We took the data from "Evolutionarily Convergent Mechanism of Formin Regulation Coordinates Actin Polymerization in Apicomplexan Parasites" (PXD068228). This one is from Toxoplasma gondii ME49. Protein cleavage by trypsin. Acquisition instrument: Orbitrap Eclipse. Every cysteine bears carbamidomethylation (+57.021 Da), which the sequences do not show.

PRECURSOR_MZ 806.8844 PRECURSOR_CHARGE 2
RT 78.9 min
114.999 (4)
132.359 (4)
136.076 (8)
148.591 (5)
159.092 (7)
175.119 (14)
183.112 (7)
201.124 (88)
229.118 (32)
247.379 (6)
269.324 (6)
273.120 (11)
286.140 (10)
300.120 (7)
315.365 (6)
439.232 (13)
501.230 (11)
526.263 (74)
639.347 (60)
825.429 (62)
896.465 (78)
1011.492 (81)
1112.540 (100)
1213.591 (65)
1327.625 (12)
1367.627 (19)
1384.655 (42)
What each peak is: y1 +R 175.12, y3 +TY 439.23, y4 +S 526.26, y5 +I 639.35, y6 +W 825.43, y7 +A 896.47, y8 +D 1011.49, y9 +T 1112.54, y10 +T 1213.59, y11 +N 1327.63, y12 +G 1384.66, b2 +DL 229.12, b3 +G 286.14, b5 +NT 501.23, y12-17 1367.63, a2 201.12, int GNT 273.12, imm(Y) 136.08, imm(W) 159.09
Ranked matches:
  DLGNTTDAWISTYR: near certain
Mods: none | Chemical formula: C70H105N19O25 | Precursor error: +0.8 ppm | Matched intensity: 95% | Backbone bonds with an ion: 11 of 13 | Protein: Myosin-B/C (O00936) | Protein positions: 150-163 | Precursor neutral mass: 1611.754 Da